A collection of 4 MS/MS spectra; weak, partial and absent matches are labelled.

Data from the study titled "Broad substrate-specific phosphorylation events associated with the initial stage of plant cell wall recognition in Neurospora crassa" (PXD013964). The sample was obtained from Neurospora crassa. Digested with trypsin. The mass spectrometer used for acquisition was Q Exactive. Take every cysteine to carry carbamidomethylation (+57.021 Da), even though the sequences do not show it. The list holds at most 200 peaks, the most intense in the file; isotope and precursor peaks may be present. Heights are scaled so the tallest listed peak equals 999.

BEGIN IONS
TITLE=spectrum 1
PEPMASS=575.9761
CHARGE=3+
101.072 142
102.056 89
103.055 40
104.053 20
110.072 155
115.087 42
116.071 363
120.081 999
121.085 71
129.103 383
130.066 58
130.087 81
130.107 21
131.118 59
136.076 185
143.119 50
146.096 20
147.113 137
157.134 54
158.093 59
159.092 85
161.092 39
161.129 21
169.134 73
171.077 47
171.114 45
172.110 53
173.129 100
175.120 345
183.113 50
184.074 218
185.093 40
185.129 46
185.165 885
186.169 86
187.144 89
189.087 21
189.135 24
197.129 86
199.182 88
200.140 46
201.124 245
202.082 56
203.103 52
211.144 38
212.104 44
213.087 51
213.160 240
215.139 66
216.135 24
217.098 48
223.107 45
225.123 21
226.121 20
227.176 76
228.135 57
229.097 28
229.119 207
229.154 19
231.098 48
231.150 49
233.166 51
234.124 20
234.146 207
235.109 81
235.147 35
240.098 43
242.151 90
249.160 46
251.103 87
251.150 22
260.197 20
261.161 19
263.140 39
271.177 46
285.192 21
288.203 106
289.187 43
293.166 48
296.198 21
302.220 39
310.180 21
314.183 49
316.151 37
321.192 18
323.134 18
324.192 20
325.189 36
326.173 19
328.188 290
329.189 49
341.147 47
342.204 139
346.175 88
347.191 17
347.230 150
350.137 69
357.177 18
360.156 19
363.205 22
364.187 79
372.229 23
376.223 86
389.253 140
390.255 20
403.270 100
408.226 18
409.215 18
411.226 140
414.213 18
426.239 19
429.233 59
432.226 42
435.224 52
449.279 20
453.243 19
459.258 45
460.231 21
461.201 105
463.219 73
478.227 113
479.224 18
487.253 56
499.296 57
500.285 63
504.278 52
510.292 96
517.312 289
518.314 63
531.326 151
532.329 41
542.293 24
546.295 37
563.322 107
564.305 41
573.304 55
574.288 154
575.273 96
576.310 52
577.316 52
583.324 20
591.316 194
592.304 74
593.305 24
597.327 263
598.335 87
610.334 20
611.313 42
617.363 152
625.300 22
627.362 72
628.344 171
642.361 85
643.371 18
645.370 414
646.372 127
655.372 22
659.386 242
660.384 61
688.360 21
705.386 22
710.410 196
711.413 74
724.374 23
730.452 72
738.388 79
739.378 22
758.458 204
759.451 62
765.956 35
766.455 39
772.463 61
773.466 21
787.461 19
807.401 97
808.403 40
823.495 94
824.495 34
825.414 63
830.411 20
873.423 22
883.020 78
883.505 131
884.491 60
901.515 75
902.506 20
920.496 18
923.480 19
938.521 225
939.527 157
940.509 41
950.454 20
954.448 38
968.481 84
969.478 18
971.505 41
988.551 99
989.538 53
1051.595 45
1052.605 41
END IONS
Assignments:
Imm-Q 101.072
Imm-F 120.081
Imm-F isotope 121.085
y1-NH3 158.093
y1 175.120
y2-NH3 271.177
y2 288.203
y5-H2O++ 314.183
int. SDI 316.151
b3-NH3 346.175
int. FSD 350.137
b3 363.205
y3-NH3 372.229
y3 389.253
y3 isotope 390.255
b4-NH3 461.201
int. FSDI 463.219
b4 478.227
y4-H2O 499.296
y4-NH3 500.285
y4 517.312
y4 isotope 518.314
a5 563.322
b5-H2O 573.304
b5-NH3 574.288
b5 591.316
y5-H2O 627.362
y5-NH3 628.344
y5 645.370
y5 isotope 646.372
b6 738.388
y6 758.458
b7-H2O 807.401
b7-H2O isotope 808.403
b7 825.414
y7-H2O 883.505
y7-NH3 884.491
y7 901.515
b8-H2O 950.454
b8 968.481
b8 isotope 969.478
y8-NH3 971.505
y8 988.551
Best candidate: KFSDIFSE(me)LQQTLR 90%
Elemental formula: C78H124N20O24
Error: -1.9 ppm
Backbone bonds with an ion: 11 of 13
Protein's organism: Neurospora crassa

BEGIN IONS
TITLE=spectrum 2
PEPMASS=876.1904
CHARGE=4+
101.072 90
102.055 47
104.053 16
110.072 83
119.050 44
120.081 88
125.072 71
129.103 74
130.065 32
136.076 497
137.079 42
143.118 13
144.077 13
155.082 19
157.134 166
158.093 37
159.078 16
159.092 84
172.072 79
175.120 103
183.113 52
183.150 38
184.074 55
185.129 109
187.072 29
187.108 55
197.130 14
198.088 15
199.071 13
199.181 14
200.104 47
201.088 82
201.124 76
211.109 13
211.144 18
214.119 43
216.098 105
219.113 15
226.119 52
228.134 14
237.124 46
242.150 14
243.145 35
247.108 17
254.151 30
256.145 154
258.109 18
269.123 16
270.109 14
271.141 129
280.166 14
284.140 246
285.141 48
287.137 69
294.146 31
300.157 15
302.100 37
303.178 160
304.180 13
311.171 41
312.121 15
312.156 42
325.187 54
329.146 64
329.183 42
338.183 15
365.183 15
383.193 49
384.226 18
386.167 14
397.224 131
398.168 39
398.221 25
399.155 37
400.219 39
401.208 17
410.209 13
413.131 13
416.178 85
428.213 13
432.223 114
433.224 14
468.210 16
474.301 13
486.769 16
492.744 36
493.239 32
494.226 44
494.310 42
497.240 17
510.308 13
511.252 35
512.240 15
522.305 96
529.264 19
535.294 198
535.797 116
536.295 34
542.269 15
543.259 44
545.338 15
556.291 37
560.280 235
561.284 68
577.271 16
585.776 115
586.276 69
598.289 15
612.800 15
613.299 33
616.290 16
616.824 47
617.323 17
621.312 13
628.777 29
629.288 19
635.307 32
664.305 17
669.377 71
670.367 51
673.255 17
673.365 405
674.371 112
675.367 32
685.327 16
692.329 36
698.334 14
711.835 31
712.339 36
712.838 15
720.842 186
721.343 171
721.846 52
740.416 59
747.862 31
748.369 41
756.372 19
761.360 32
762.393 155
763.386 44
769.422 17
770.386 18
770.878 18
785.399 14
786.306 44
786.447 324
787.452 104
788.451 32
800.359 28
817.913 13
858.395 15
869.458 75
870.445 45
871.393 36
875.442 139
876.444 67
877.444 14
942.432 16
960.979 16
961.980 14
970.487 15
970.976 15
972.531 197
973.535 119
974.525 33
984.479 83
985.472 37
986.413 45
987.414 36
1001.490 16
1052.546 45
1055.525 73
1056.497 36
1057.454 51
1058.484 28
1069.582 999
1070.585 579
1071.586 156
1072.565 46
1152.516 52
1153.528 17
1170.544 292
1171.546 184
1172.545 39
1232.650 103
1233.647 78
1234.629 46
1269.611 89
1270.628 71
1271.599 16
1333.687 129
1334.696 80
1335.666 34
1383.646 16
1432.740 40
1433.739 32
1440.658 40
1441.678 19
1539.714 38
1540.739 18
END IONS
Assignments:
Imm-Q 101.072
Imm-E 102.055
Imm-H 110.072
Imm-F 120.081
Imm-Y 136.076
Imm-Y isotope 137.079
int. NG-CO 144.077
a2 157.134
y1-NH3 158.093
int. AS 159.078
Imm-W 159.092
int. NG 172.072
y1 175.120
int. SL-H2O 183.113
b2 185.129
int. DA 187.072
int. SQ-H2O 198.088
int. QA 200.104
int. AE 201.088
int. SL 201.124
int. VN 214.119
int. SQ 216.098
int. FA 219.113
int. LQ 242.150
b3-H2O 254.151
int. PW-CO 256.145
int. QE 258.109
int. SQA-H2O 269.123
int. VNG 271.141
int. PW 284.140
int. PW isotope 285.141
int. SQA 287.137
int. AEV 300.157
int. DAD 302.100
y3 303.178
y3 isotope 304.180
int. LSQ-H2O 311.171
int. DVN 329.146
int. LSQ 329.183
int. SLH 338.183
int. NGVL 384.226
int. DVNG 386.167
int. PWL 397.224
int. LHF 398.221
int. LSQA 400.219
int. SQAE 416.178
int. QAEV 428.213
y4 432.223
y4 isotope 433.224
y8++ 486.769
b9++ 492.744
a5 494.310
int. PWLL 510.308
b5 522.305
y9++ 535.294
y9++ isotope 535.797
y9++ 2nd isotope 536.295
y5-H2O 542.269
y5-NH3 543.259
y5 560.280
y5 isotope 561.284
b11++ 585.776
b11++ isotope 586.276
y10++ 616.824
y10++ isotope 617.323
b12++ 635.307
b6 669.377
y6 673.365
y6 isotope 674.371
b13++ 692.329
b14-H2O++ 711.835
b14-NH3++ 712.339
b14-NH3++ isotope 712.838
b14++ 720.842
b14++ isotope 721.343
b14++ 2nd isotope 721.846
b7 740.416
b15-H2O++ 761.360
y7-NH3 769.422
b15++ 770.386
y7 786.447
y7 isotope 787.452
y7 2nd isotope 788.451
b16-H2O++ 817.913
b8 869.458
b17++ 870.445
b19-H2O++ 960.979
y8 972.531
y8 isotope 973.535
b9 984.479
y9-NH3 1052.546
b10 1055.525
y9 1069.582
y9 isotope 1070.585
y9 2nd isotope 1071.586
b11-H2O 1152.516
b11-H2O isotope 1153.528
b11 1170.544
b11 isotope 1171.546
b11 2nd isotope 1172.545
y10 1232.650
y10 isotope 1233.647
b12 1269.611
y11 1333.687
y11 isotope 1334.696
b13 1383.646
y12 1432.740
y12 isotope 1433.739
b14 1440.658
Best candidate: LASLHFAEDADVNGVLSQAEVTYPWLLQEGAR selected as M+2 75%; or LASLHFAEDADVNGVLSQ(deam)AEVTYPWLLQEGAR selected as M+1 20%
The extra dalton could be deamidation or an isotope peak.
Protein's organism: Neurospora crassa

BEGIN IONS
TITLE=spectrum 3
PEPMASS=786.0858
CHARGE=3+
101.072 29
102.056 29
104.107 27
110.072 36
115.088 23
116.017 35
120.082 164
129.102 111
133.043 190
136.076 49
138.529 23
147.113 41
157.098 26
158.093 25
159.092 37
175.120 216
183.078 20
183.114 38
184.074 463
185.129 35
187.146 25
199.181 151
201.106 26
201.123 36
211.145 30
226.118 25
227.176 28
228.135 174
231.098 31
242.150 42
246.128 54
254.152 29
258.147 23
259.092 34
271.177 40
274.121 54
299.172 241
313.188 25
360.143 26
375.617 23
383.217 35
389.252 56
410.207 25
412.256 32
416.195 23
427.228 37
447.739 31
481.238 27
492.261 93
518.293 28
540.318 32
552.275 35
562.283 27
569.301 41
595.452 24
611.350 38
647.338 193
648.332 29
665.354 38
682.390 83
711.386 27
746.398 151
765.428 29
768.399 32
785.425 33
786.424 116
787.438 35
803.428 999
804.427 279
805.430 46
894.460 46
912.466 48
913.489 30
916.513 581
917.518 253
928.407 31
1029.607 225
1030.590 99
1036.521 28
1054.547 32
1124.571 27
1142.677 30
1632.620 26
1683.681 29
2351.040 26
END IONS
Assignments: none
Best candidate: no reliable match

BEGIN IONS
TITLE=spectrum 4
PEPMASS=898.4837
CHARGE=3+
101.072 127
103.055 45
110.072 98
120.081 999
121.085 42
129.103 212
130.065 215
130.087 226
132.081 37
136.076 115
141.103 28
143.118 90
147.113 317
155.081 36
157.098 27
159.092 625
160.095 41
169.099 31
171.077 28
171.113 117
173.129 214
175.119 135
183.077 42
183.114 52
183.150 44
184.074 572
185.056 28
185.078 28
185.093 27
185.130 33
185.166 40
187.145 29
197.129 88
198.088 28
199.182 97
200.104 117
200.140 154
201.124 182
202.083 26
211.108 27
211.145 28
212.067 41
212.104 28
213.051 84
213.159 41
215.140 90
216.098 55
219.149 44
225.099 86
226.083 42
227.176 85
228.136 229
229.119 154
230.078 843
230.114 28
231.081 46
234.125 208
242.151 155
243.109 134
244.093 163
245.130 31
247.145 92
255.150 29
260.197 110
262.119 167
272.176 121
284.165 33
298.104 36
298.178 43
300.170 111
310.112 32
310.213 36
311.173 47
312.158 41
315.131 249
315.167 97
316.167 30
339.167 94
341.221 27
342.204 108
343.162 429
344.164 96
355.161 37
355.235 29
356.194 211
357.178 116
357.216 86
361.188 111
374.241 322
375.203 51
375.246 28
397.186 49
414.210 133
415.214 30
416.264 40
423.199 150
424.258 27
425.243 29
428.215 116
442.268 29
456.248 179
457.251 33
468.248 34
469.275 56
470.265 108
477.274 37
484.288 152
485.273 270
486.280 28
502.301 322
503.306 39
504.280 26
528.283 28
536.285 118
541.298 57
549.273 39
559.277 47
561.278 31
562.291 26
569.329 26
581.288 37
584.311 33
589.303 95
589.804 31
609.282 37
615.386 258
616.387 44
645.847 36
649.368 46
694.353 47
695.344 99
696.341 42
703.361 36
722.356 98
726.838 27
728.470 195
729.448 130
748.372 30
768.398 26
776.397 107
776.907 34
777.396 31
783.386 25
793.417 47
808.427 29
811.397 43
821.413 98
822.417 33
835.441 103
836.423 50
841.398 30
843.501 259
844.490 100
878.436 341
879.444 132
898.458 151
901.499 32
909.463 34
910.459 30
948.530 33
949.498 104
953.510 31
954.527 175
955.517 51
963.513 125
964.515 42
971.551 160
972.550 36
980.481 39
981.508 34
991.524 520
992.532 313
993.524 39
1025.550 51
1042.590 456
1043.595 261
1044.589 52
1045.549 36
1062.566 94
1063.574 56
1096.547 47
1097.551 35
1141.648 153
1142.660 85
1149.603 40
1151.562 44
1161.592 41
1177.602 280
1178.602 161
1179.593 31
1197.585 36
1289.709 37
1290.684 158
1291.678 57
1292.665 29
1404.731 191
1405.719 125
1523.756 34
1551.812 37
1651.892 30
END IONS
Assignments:
Imm-Q 101.072
Imm-H 110.072
Imm-F 120.081
Imm-F isotope 121.085
y1-H2O 129.103
y1-NH3 130.087
int. GI-CO 143.118
y1 147.113
Imm-W 159.092
Imm-W isotope 160.095
int. GI 171.113
int. II-CO 199.182
int. AQ 200.104
int. NI-CO 200.140
int. ID-CO 201.124
a2 202.083
b2-H2O 212.067
b2-NH3 213.051
int. QD-CO 216.098
int. FV-CO 219.149
int. II 227.176
int. NI 228.136
int. ID 229.119
b2 230.078
b2 isotope 231.081
int. NF-CO 234.125
int. LQ 242.151
int. QN 243.109
int. QD 244.093
int. FV 247.145
y2 260.197
int. NF 262.119
int. IW-CO 272.176
int. IW 300.170
int. AQD 315.131
a3 315.167
a3 isotope 316.167
int. NII 341.221
int. IID 342.204
b3 343.162
b3 isotope 344.164
int. LLQ 355.235
int. LQN 356.194
int. QDL 357.178
y3-NH3 357.216
int. NFV 361.188
y3 374.241
int. LNF 375.203
y3 isotope 375.246
int. IDHG 423.199
int. AQDL 428.215
b4 456.248
b4 isotope 457.251
int. LLQN 469.275
int. QDLL 470.265
y8-H2O++ 477.274
y4-H2O 484.288
y4-NH3 485.273
y4-NH3 isotope 486.280
y4 502.301
y4 isotope 503.306
b5 569.329
b10++ 589.303
b10++ isotope 589.804
y5 615.386
y5 isotope 616.387
b11++ 645.847
b12-NH3++ 694.353
y6 728.470
b13++ 776.397
a7 793.417
b7 821.413
b7 isotope 822.417
y7 843.501
b8 878.436
b8 isotope 879.444
y8-NH3 954.527
y8 971.551
y8 isotope 972.550
b9 991.524
b9 isotope 992.532
y9-NH3 1025.550
y9 1042.590
y9 isotope 1043.595
y9 2nd isotope 1044.589
y18++ 1062.566
y10 1141.648
y10 isotope 1142.660
a10 1149.603
b10 1177.602
b10 isotope 1178.602
b11 1290.684
b11 isotope 1291.678
b12 1404.731
b13 1551.812
Best candidate: DNIIIDHGIWLNFVAQDLLQNIK selected as M+1 99%
Elemental formula: C124H194N32O35
Backbone bonds with an ion: 20 of 22
Protein's organism: Neurospora crassa